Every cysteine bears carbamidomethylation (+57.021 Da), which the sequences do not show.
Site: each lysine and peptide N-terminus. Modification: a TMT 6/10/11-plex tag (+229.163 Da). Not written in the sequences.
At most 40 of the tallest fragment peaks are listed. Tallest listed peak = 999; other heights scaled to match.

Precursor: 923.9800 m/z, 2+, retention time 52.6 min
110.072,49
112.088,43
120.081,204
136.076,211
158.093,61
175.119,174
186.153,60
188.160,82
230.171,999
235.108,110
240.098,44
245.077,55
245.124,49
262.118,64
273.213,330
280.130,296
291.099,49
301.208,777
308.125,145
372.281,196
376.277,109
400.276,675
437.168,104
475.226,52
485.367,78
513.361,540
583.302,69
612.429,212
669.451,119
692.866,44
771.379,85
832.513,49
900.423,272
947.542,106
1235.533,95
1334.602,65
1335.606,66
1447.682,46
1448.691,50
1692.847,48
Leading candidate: AVLVGYDEQFSFSR
Probability: 99%
Molecular formula: C82[13C]4H128N19[15N]O25 | Calculated monoisotopic mass: 1845.9464 Da | Mass error: -0.5 ppm | Explained intensity: 82% | Cleavages seen: 9 of 13 | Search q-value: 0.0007 | Residues the ladder does not order: Q9-S13
Peak labels:
230.171 → whole tag
301.208 → b1
400.276 → b2
513.361 → b3
273.213 → a1
900.423 → y7
612.429 → b4
136.076 → Imm-Y
120.081 → Imm-F
372.281 → a2
175.119 → y1
669.451 → b5
235.108 → internal FS
947.542 → b7
1235.533 → y10
771.379 → y6
485.367 → a3
1335.606 → y11 M+1
1334.602 → y11
158.093 → y1-NH3
245.077 → internal DE
1448.691 → y12 M+1
245.124 → y2-NH3
832.513 → b6
1447.682 → y12
112.088 → Imm-R-NH3

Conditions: Taxon: Mus musculus. Cleaved with trypsin. Peptides were fragmented with HCD and the spectra were recorded on Q Exactive.